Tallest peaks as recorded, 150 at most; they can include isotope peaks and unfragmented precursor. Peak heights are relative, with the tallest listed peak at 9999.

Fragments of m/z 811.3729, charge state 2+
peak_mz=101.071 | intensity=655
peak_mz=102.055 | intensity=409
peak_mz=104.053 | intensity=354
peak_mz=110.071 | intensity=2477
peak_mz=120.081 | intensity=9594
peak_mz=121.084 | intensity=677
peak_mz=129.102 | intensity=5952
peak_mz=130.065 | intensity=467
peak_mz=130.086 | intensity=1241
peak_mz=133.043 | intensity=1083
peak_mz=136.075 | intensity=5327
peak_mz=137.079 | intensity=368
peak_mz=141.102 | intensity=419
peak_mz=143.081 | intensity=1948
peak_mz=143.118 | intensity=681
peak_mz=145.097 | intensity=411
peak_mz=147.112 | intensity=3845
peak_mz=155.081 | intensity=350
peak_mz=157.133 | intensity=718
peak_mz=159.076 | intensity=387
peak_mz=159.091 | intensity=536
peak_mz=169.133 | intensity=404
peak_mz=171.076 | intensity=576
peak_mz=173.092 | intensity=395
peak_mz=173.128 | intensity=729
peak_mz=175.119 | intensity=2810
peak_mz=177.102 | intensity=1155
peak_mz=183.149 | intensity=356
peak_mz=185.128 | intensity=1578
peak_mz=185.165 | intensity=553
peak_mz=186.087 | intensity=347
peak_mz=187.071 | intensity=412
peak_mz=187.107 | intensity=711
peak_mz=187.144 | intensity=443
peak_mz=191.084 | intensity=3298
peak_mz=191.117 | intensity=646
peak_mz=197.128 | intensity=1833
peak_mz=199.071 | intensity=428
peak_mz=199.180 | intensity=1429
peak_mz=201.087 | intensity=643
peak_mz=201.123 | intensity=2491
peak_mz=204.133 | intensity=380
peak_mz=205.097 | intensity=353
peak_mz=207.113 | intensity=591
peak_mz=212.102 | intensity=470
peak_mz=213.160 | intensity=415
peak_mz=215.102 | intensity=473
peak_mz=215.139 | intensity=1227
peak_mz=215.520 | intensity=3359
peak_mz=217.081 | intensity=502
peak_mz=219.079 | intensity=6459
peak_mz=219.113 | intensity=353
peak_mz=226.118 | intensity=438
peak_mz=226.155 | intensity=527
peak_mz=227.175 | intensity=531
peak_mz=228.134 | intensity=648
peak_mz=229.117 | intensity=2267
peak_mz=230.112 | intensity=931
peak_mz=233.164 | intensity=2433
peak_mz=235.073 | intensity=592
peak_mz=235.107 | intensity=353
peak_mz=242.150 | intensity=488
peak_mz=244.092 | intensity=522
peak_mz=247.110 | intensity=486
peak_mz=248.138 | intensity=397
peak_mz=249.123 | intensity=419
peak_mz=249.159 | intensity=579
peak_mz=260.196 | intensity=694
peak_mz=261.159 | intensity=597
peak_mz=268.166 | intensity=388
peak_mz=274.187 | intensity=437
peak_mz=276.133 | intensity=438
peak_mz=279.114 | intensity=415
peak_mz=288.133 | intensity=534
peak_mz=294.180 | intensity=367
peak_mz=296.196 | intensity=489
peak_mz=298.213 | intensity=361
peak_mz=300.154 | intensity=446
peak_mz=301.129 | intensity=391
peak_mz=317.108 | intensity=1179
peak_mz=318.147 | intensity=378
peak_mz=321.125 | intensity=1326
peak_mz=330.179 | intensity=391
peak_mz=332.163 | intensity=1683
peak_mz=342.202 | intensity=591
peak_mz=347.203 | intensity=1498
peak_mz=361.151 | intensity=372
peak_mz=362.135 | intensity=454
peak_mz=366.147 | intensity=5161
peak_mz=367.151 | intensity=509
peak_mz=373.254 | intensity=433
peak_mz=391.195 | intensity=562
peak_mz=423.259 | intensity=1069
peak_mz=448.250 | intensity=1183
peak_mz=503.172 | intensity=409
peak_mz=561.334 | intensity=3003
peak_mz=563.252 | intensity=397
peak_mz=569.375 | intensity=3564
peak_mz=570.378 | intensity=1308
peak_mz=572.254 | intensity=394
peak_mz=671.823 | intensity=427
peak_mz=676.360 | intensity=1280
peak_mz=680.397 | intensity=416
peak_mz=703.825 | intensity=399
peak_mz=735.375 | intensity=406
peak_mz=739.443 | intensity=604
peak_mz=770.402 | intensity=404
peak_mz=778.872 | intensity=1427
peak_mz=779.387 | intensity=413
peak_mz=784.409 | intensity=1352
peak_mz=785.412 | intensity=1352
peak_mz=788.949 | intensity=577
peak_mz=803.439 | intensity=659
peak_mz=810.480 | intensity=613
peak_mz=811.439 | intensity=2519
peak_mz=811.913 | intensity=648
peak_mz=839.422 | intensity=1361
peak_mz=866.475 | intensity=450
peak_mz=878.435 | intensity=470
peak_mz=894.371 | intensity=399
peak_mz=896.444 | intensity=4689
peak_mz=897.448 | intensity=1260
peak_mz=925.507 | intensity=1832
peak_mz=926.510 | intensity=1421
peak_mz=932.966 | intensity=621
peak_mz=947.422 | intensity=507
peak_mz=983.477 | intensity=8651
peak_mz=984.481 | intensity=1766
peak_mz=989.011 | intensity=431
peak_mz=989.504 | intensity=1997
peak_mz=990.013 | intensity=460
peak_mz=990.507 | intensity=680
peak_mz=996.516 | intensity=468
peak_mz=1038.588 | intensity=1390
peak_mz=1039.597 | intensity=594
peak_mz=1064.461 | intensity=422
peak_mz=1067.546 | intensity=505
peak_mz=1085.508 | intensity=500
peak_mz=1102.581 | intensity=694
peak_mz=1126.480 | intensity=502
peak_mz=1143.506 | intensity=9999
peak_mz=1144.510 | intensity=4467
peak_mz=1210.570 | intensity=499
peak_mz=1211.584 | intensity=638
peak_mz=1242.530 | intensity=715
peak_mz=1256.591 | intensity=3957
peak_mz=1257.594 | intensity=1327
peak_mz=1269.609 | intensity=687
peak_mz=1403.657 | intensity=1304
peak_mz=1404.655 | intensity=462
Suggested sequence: SMFLC(+57.02)SGYDLTTAR
Assignment confidence: confident
Chemical formula: C69H108N18O23S2; Theoretical neutral mass: 1620.7276 Da; Matched intensity: 52%; Backbone bonds with an ion: 11 of 13; Order not shown by the fragments: S1-M2, T12-A13
Labelled peaks: 104.053 -> Imm-M; 120.081 -> Imm-F; 121.084 -> Imm-F isotope; 133.043 -> Imm-C(cam); 136.075 -> Imm-Y; 137.079 -> Imm-Y isotope; 145.097 -> int. TA-CO; 155.081 -> int. TA-H2O; 173.092 -> int. TA; 175.119 -> y1; 187.144 -> int. LT-CO; 191.084 -> a2; 197.128 -> int. LT-H2O; 201.123 -> int. DL-CO; 215.139 -> int. LT; 219.079 -> b2; 229.117 -> int. DL; 233.164 -> int. FL-CO; 261.159 -> int. FL; 279.114 -> int. MF; 330.179 -> y3-NH3; 347.203 -> y3; 361.151 -> int. LC(+57.02)S; 366.147 -> b3; 367.151 -> b3 isotope; 448.250 -> y4; 561.334 -> y5; 563.252 -> y10-H2O++; 572.254 -> y10++; 676.360 -> y6; 839.422 -> y7; 878.435 -> y8-H2O; 896.444 -> y8; 897.448 -> y8 isotope; 983.477 -> y9; 984.481 -> y9 isotope; 1126.480 -> y10-NH3; 1143.506 -> y10; 1144.510 -> y10 isotope; 1256.591 -> y11; 1257.594 -> y11 isotope; 1403.657 -> y12; 1404.655 -> y12 isotope

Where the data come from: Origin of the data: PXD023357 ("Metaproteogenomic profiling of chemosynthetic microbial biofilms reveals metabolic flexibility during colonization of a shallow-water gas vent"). Sample conditions: organism: microbial mat metagenome (Epsilon- and Gammaproteobacteria); material: filamentous microbial biofilm; setting: shallow-water marine gas vent, about 3 m depth; extract: total protein, Laemmli buffer and urea, in-gel trypsin digest; method: label-free nanoLC-MS/MS, C18, Q Exactive HF, data-dependent acquisition. Digestion protease: trypsin.